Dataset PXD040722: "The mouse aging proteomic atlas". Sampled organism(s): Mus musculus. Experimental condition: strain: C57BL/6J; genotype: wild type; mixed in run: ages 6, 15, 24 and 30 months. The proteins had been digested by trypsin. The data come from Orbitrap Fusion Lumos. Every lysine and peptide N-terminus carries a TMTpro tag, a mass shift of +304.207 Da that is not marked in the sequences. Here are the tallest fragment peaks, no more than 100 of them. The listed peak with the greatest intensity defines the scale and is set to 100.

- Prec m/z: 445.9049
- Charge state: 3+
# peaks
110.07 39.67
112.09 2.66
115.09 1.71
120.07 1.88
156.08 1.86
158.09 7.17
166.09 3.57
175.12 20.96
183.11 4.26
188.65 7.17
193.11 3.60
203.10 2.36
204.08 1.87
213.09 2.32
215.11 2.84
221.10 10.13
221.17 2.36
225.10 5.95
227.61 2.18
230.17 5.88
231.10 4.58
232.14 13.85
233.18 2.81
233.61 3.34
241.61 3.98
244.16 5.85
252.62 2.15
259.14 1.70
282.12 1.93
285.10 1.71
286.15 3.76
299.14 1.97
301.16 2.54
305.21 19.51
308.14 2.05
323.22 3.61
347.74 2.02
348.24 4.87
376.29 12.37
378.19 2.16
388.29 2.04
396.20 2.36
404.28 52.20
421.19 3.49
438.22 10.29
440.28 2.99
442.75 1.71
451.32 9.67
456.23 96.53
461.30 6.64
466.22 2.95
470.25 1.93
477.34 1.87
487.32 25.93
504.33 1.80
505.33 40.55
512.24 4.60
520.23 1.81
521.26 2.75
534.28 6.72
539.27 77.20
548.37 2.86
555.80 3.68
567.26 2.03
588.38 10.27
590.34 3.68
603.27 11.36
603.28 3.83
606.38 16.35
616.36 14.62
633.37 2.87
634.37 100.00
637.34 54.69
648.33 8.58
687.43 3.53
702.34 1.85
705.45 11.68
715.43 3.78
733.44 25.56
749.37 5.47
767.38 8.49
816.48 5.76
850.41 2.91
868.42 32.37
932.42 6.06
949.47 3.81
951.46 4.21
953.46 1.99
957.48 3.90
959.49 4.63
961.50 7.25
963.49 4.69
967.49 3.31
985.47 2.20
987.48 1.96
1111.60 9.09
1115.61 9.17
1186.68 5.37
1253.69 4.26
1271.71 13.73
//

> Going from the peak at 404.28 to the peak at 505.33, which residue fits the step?
The gap equals 101.05 and corresponds to threonine (T), which has a residue mass of 101.05.

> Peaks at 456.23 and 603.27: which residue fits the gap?
gap=147.04; residue=methionine (M) with oxidation; residue mass=147.04

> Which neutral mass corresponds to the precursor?
Subtract 1.00728 from the m/z and multiply the result by 3: 1334.693 Da.

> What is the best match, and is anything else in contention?
VTEVM(+15.99)HSGR
Reliability: 99%

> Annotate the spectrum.
  634.37 b3
  456.23 y4
  539.27 y5-CH4SO
  404.28 b1
  505.33 b2
  110.07 Imm-H
  868.42 y8-CH4SO
  487.32 b2-H2O
  733.44 b4
  175.12 y1
  305.21 intact tag
  606.38 a3
  616.36 b3-H2O
  232.14 y2
  376.29 a1
  705.45 a4
  603.27 y5
  438.22 y4-H2O
  767.38 y7-CH4SO
  158.09 y1-NH3
  932.42 y8
  225.10 HS internal
  816.48 b5-CH4SO
  231.10 TE internal
  715.43 b4-H2O
  215.11 y2-NH3
  112.09 Imm-R-NH3
  301.16 y3-H2O
  203.10 TE-CO internal
  213.09 TE-H2O internal
  282.12 HSG internal
  477.34 a2
  702.34 y6
  285.10 M(+15.99)H internal

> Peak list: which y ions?
y1, y2, y4, y5, y6 and y8.

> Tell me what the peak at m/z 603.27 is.
m/z 603.27 is due to y5, that is, the last 5 residues (MHSGR), charge 1+.